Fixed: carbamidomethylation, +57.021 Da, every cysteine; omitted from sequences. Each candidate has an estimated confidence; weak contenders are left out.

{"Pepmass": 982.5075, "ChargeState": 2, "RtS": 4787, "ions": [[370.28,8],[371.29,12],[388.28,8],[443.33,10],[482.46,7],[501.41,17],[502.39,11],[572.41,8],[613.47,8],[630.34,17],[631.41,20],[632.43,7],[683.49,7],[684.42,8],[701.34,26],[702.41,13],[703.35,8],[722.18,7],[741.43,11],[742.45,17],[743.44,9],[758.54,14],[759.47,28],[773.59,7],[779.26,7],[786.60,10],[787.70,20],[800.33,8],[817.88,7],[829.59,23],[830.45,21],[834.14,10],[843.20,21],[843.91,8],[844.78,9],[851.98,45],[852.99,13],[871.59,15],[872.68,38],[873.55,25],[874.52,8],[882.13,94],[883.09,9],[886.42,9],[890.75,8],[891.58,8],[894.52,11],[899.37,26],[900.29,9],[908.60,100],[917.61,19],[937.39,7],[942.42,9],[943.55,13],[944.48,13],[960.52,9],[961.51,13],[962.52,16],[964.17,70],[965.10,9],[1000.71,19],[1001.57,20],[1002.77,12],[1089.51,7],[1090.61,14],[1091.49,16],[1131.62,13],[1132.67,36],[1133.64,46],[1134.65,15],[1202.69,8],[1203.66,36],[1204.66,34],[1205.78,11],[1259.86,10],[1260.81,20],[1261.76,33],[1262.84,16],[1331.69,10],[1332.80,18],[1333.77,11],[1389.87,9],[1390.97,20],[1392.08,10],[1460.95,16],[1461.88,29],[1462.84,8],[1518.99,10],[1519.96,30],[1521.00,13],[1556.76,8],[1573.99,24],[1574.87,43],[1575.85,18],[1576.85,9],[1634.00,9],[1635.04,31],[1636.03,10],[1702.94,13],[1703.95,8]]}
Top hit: unknown

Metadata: The sample is from Homo sapiens. Experimental condition: material: carotid atherosclerotic plaque tissue; clinical group: carotid atherosclerosis; method: SDS-PAGE in-gel tryptic digest, label-free LC-MS/MS; fraction: gel band 14. Peptides were produced with trypsin as the protease. Fragmentation by CID. Fragment tolerance: 0.5 m/z.